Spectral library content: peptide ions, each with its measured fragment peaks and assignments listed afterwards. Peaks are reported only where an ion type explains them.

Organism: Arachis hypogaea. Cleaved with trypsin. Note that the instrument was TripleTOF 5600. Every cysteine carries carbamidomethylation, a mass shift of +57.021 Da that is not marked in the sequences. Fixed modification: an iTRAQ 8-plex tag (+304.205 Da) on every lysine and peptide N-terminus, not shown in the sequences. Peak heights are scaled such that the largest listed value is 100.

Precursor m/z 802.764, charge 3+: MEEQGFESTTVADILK
(436.248, 59) [b1] (451.310, 100) [y1] (564.398, 50) [y2] (565.304, 45) [b2]
(677.492, 27) [y3] (694.338, 26) [b3] (792.524, 52) [y4] (822.400, 20) [b4]
(863.541, 24) [y5] (879.422, 22) [b5] (962.604, 16) [y6] (1155.540, 62) [b7]
Est. probability: 0.99

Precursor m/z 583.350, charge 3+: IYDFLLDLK
(136.074, 14) [imm. Y] (418.291, 42) [b1] (451.319, 39) [y1] (553.360, 7) [a2]
(564.394, 21) [y2] (581.358, 12) [b2] (679.432, 20) [y3] (696.395, 100) [b3]
(792.519, 8) [y4] (843.460, 29) [b4] (956.537, 20) [b5]
Est. probability: 0.99

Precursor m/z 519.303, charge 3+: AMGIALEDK
(305.212, 33) [cleaved tag] (348.254, 14) [a1] (376.244, 93) [b1] (440.265, 18) [y5 2+]
(451.318, 100) [y1] (507.295, 42) [b2] (564.316, 100) [b3] (566.341, 25) [y2]
(677.387, 78) [b4] (695.384, 62) [y3] (748.441, 57) [b5]
Est. probability: 0.99

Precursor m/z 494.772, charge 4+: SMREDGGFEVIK
(305.210, 9) [cleaved tag] (451.317, 100) [y1] (523.293, 3) [b2] (564.403, 36) [y2]
(662.350, 3) [b3-NH3] (663.466, 4) [y3] (706.851, 6) [b10 2+] (923.455, 19) [b5]
(980.473, 4) [b6] (1037.500, 35) [b7] (1156.570, 5) [a8] (1184.563, 30) [b8]
(1285.613, 32) [a9] (1295.584, 3) [b9-H2O] (1313.610, 88) [b9] (1384.691, 3) [a10]
(1412.656, 11) [b10]
Est. probability: 0.99

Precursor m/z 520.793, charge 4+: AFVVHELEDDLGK
(110.071, 65) [imm. H] (305.210, 31) [cleaved tag] (451.318, 50) [y1] (494.283, 41) [b6 2+]
(495.321, 14) [a2] (508.338, 100) [y2] (594.392, 19) [a3] (621.423, 15) [y3]
(622.392, 24) [b3] (672.859, 23) [b9 2+] (721.455, 71) [b4] (858.518, 49) [b5]
(1100.648, 27) [b7] (1229.693, 20) [b8] (1459.735, 69) [b10]
Est. probability: 0.99